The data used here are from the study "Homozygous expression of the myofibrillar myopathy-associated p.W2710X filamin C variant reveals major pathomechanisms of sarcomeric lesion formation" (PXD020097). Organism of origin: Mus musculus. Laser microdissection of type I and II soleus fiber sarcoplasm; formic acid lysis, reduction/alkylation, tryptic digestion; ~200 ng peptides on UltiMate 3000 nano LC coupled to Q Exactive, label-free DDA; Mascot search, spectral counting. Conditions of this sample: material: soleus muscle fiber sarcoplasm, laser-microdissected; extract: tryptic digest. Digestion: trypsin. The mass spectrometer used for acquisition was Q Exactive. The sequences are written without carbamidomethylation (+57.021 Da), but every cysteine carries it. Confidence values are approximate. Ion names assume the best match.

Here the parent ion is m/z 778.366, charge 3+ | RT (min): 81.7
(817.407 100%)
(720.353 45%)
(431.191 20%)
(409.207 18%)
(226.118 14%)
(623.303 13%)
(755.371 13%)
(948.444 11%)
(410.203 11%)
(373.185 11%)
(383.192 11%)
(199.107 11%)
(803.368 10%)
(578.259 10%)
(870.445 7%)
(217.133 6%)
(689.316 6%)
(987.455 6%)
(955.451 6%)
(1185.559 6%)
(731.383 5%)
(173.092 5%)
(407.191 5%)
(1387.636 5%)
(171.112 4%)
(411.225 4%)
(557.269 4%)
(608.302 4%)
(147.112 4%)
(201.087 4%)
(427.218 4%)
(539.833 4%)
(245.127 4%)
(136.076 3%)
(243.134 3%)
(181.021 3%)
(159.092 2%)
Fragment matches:
| m/z | ion |
|---|---|
| 147.112 | y1+ +K |
| 411.225 | y3+ +TY |
| 623.303 | y5+ +PD |
| 720.353 | y6+ +P |
| 817.407 | y7+ +P |
| 409.207 | y7++ |
| 948.444 | y8+ +M |
| 201.087 | b2+ +AE |
| 955.451 | b9+ |
| 173.092 | a2+ |
| 171.112 | int. PT-CO |
| 199.107 | int. PT |
| 217.133 | int. FP-CO |
| 226.118 | int. PQ |
| 245.127 | int. FP |
| 373.185 | int. PQF |
| 383.192 | int. PTPS |
| 407.191 | int. PPPD |
| 410.203 | int. PSPQ |
| 431.191 | int. PFAD |
| 557.269 | int. PSPQF |
| 608.302 | int. PTPSPQ |
| 136.076 | immonium Y |
Sequence: AEPTPSPQFPFADMPPPDTYK
How sure: very likely, 90%
PTMs: none; Theoretical neutral mass: 2332.0722 Da; Matched intensity: 79%; Backbone bonds with an ion: 8 of 20; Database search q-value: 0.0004; Source protein: Titin (Ttn, A2ASS6); Precursor neutral mass: 2332.076 Da